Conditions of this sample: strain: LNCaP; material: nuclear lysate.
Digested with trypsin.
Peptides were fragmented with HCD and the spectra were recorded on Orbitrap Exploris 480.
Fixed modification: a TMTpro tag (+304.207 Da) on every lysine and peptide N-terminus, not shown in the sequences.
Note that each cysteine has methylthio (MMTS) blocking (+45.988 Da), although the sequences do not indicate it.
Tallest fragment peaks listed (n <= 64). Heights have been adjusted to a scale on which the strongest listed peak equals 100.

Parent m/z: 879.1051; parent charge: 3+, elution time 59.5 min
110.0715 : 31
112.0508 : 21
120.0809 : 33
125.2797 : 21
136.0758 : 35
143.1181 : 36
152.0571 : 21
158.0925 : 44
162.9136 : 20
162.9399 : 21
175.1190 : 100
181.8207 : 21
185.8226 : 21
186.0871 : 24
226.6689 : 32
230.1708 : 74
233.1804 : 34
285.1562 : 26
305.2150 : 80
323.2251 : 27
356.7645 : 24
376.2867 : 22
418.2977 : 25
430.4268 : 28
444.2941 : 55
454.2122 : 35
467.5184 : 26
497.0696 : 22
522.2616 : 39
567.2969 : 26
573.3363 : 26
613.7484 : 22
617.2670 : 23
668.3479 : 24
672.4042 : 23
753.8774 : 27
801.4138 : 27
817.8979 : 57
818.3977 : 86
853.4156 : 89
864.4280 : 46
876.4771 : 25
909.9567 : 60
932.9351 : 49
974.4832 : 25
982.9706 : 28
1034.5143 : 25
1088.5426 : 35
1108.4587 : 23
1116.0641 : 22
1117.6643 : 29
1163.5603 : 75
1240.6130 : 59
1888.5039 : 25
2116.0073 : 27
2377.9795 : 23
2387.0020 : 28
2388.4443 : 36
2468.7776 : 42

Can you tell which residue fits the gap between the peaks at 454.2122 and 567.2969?
The peaks are 113.0847 apart, matching leucine or isoleucine (L/I) with residue mass 113.0841.

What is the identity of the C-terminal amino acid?
It is arginine (R).

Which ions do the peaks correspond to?
y1	175.1190
y4	444.2941
y5	573.3363
y6	672.4042
y9	1034.5143
y10	1163.5603
b1	454.2122
b2	567.2969
b3	668.3479
b9^2	801.4138
b11^2	932.9351
y1-NH3	158.0925
whole tag	305.2150

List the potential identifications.
- CLTEGAKDECNVVEVVAR: 99%

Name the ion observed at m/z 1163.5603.
Identity of m/z 1163.5603: y10 - the last 10 residues (ECNVVEVVAR), charge 1+.